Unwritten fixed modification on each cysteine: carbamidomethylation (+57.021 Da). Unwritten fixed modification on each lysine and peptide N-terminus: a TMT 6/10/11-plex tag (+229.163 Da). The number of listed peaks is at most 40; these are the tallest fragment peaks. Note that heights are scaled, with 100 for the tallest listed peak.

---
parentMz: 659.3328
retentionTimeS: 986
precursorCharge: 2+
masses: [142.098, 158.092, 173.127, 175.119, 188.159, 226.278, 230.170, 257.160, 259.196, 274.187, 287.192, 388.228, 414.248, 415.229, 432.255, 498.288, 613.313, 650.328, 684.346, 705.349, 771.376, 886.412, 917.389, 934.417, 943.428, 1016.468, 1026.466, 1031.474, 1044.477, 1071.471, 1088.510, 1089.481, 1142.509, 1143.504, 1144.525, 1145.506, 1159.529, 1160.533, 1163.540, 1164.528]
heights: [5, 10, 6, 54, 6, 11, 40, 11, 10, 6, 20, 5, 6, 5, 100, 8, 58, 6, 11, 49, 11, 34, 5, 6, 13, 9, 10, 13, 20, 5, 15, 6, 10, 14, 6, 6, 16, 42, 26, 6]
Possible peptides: {"GPNDASDGTVR": "99%"}
Modified residues: only the fixed ones; Monoisotopic mass: 1316.6523 Da; Intensity explained: 72%; Bonds covered: 10 of 10; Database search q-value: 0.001; Source protein: Heterogeneous nuclear ribonucleoprotein H3 (HNRNPH3, P31942); Protein positions: 9-19; Termini: one end was not made by the enzyme
Explained peaks: y1 +R 175.12; y2 +V 274.19; y4 +GT 432.26; y7 +ASD 705.35; y9 +ND 934.42; y10 +P 1031.47; b1 +G 287.19; b3 +PN 498.29; b4 +D 613.31; b5 +A 684.35; b6 +S 771.38; b7 +D 886.41; b8 +G 943.43; b9 +T 1044.48; y1-NH3 158.09; y2-NH3 257.16; y4-H2O 414.25; y4-NH3 415.23; y9-NH3 917.39; b9-H2O 1026.47; a1 259.20; p-H2O^2 650.33; intact tag 230.17

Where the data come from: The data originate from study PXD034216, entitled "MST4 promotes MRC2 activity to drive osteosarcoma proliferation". Sample origin: Homo sapiens. Cell pellets lysed in SDT buffer, FASP trypsin digestion, TMT 6-plex labelling, high-pH reverse-phase fractionation, nanoLC C18 separation, Orbitrap data-dependent top10 HCD acquisition in positive mode. Recorded for this sample: strain: SaOS-2; material: osteosarcoma cells; tmt mix: MST4 overexpression and empty vector control, three replicates each. Cleaved with trypsin. MS instrument: Orbitrap Fusion | fragmentation: HCD.